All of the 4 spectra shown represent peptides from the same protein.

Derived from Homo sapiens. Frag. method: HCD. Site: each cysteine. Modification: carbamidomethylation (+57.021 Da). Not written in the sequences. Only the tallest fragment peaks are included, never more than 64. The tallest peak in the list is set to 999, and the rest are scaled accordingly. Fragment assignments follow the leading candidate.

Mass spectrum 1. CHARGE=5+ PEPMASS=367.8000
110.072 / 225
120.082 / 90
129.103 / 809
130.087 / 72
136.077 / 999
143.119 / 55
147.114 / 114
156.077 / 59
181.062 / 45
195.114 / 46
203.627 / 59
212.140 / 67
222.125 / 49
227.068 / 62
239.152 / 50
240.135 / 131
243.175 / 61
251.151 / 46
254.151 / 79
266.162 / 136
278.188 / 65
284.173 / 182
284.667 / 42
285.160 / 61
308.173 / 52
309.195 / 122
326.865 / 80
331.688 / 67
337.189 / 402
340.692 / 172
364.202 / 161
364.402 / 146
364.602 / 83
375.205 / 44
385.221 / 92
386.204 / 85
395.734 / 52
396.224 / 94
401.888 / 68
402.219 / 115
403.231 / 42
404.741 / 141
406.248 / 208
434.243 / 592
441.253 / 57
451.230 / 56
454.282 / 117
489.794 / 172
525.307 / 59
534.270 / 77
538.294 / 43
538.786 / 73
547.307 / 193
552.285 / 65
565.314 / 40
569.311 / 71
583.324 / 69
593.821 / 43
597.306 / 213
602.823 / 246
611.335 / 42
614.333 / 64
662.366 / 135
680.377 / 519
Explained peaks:
- 147.11: y1+
- 284.17: y2+
- 454.28: y4+
- 583.32: y5+
- 195.11: y5+++
- 680.38: y6+
- 340.69: y6++
- 404.74: y7++
- 489.79: y9++
- 326.87: y9+++
- 547.31: y10++
- 611.34: y11++
- 614.33: b5+
- 129.10: y1-H2O+
- 130.09: y1-NH3+
- 266.16: y2-H2O+
- 565.31: y5-H2O+
- 662.37: y6-H2O+
- 331.69: y6-H2O++
- 395.73: y7-H2O++
- 396.22: y7-NH3++
- 602.82: y11-NH3++
- 239.15: b2-H2O+
- 240.14: b2-NH3+
- 120.08: b2-H2O++
- 337.19: b3-NH3+
- 434.24: b4-NH3+
- 597.31: b5-NH3+
- 569.31: b10-H2O++
- 364.20: prec-H2O^5
- 364.40: prec-NH3^5
- 251.15: int. IH
- 308.17: int. GIH
- 534.27: int. PEGIH
- 110.07: immonium H
- 136.08: immonium Y
- 364.60: prec-NH3^5 13C
Putative peptide: QKPPYQDGLKPEGIHK, 90%

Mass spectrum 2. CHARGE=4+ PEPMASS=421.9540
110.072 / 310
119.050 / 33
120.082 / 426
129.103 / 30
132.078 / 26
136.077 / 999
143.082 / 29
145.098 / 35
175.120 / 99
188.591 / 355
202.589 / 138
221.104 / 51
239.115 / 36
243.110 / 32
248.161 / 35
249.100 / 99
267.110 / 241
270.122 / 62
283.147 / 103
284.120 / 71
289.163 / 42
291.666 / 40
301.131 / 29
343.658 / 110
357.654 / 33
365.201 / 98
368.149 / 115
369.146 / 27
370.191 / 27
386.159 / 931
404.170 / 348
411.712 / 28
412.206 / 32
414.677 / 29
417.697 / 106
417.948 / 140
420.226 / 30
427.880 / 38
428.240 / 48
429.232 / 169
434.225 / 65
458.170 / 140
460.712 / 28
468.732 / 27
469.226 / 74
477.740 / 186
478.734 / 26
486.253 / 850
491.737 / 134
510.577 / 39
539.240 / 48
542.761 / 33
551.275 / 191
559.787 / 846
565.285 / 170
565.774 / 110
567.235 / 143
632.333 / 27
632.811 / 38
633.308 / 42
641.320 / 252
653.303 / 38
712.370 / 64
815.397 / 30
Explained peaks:
- 289.16: y2+
- 291.67: y4++
- 365.20: y5++
- 429.23: y6++
- 486.25: y7++
- 559.79: y8++
- 641.32: y9++
- 427.88: y9+++
- 267.11: b2+
- 404.17: b3+
- 202.59: b3++
- 567.24: b4+
- 284.12: b4++
- 357.65: b5++
- 414.68: b6++
- 428.24: y3-NH3+
- 712.37: y5-NH3+
- 477.74: y7-NH3++
- 551.28: y8-NH3++
- 632.81: y9-NH3++
- 249.10: b2-H2O+
- 386.16: b3-H2O+
- 239.12: a2+
- 539.24: a4+
- 417.70: prec-NH3++++
- 243.11: int. NQ
- 301.13: int. HY
- 110.07: immonium H
- 120.08: immonium F
- 136.08: immonium Y
- 417.95: prec-NH3++++ 13C
- 633.31: y9-NH3++ 13C
Putative peptide: HEHYFNQFHRRN, 99%

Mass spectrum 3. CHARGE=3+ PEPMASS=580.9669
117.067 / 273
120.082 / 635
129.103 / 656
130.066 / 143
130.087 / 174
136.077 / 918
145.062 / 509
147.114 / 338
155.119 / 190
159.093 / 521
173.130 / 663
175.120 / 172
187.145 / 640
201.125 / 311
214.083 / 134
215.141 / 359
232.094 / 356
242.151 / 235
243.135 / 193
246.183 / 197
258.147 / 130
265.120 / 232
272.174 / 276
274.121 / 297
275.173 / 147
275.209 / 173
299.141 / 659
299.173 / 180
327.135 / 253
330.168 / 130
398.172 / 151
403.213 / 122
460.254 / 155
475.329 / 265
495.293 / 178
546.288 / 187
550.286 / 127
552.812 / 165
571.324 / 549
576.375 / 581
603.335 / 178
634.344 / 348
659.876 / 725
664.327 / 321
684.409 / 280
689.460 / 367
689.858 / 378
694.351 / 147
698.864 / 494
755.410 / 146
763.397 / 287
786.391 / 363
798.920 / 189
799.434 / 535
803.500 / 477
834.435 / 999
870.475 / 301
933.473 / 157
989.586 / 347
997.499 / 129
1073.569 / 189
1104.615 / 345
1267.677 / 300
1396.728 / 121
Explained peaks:
- 147.11: y1+
- 275.21: y2+
- 475.33: y4+
- 576.38: y5+
- 689.46: y6+
- 803.50: y7+
- 989.59: y8+
- 495.29: y8++
- 1104.62: y9+
- 552.81: y9++
- 1267.68: y10+
- 634.34: y10++
- 1396.73: y11+
- 698.86: y11++
- 755.41: y12++
- 798.92: y13++
- 145.06: b2+
- 232.09: b3+
- 129.10: y1-H2O+
- 130.09: y1-NH3+
- 689.86: y11-H2O++
- 214.08: b3-H2O+
- 117.07: a2+
- 258.15: int. GSI
- 330.17: int. SIE
- 136.08: immonium Y
- 159.09: immonium W
Putative peptide: SGSIEYDWNLTSLKK, 99%

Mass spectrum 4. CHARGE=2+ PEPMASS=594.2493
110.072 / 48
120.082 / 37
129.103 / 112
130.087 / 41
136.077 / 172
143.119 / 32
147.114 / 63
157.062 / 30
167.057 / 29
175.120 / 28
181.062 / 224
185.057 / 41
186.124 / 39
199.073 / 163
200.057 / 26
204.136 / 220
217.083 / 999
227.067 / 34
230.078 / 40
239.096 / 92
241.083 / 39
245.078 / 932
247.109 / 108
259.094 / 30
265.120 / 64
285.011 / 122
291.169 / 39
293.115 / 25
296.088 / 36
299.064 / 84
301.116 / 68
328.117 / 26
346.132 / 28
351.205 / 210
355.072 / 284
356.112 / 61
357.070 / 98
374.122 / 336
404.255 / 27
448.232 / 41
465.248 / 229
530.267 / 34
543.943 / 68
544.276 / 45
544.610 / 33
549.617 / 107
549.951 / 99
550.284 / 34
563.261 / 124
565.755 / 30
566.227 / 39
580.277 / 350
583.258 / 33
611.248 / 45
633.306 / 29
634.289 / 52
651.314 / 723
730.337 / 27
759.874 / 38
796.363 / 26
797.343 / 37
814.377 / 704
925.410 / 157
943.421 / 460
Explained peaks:
- 147.11: y1+
- 204.14: y2+
- 351.21: y3+
- 465.25: y4+
- 580.28: y5+
- 651.31: y6+
- 814.38: y7+
- 943.42: y8+
- 245.08: b2+
- 374.12: b3+
- 129.10: y1-H2O+
- 130.09: y1-NH3+
- 186.12: y2-H2O+
- 633.31: y6-H2O+
- 634.29: y6-NH3+
- 796.36: y7-H2O+
- 797.34: y7-NH3+
- 925.41: y8-H2O+
- 227.07: b2-H2O+
- 356.11: b3-H2O+
- 217.08: a2+
- 230.08: int. DN
- 241.08: int. EE-H2O
- 259.09: int. EE
- 265.12: int. EY-CO
- 293.12: int. EY
- 301.12: int. ADN
- 120.08: immonium F
- 136.08: immonium Y
Putative peptide: DEEYADNFGK, 99%

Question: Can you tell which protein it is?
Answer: Calreticulin-3 (CALR3, Q96L12).

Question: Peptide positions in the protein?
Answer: SGSIEYDWNLTSLKK (193-207), QKPPYQDGLKPEGIHK (257-272), DEEYADNFGK (321-330), HEHYFNQFHRRN (371-382).

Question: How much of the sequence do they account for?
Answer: 14% of the sequence (53 out of 384 residues).